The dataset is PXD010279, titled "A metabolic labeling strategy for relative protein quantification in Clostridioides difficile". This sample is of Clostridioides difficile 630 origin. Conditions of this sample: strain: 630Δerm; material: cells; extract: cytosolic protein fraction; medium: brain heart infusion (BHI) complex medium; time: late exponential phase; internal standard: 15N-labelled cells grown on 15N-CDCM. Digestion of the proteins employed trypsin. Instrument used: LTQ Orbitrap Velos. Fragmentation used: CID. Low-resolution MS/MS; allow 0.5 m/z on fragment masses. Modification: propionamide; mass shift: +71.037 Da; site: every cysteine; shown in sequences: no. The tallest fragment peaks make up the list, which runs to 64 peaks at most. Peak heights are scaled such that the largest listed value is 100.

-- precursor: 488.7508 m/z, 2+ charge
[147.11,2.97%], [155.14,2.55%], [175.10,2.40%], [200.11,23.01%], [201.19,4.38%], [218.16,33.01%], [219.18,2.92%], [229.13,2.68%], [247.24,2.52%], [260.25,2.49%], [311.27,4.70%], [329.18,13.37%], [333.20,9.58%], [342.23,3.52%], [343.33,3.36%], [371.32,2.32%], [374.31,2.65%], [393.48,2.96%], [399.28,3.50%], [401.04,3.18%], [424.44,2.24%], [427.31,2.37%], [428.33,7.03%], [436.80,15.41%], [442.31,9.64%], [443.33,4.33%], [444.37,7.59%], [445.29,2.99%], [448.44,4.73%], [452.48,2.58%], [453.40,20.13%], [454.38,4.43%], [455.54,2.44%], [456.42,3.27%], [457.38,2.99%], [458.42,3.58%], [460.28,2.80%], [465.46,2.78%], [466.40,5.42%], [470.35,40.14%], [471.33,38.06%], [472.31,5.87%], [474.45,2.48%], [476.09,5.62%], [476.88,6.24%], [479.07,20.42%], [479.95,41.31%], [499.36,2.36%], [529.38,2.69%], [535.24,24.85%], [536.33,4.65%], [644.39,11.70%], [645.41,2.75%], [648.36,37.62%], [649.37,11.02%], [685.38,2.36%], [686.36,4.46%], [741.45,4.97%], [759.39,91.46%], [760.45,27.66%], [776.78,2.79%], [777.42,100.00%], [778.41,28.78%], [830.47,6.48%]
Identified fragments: 147.11 = y1 +K; 218.16 = y2 +A; 333.20 = y3 +D; 535.24 = y5 +SD; 648.36 = y6 +I; 777.42 = y7 +E; 453.40 = y8++ +K; 200.11 = b2 +AK; 329.18 = b3 +E; 442.31 = b4 +I; 529.38 = b5 +S; 644.39 = b6 +D; 759.39 = b7 +D; 830.47 = b8 +A; 311.27 = b3-H2O; 741.45 = b7-H2O; 479.95 = parent-H2O++; 536.33 = y5 13C; 645.41 = b6 13C; 649.37 = y6 13C; 760.45 = b7 13C; 778.41 = y7 13C
Proposed peptides:
  AKEISDDAK (confident)
Theoretical neutral mass: 975.4873 Da
Backbone bonds with an ion: 8 of 8
Protein match: Precursor of the S-layer proteins (slpA, Q183M8)
Species: Clostridioides difficile
Neutral mass: 975.487 Da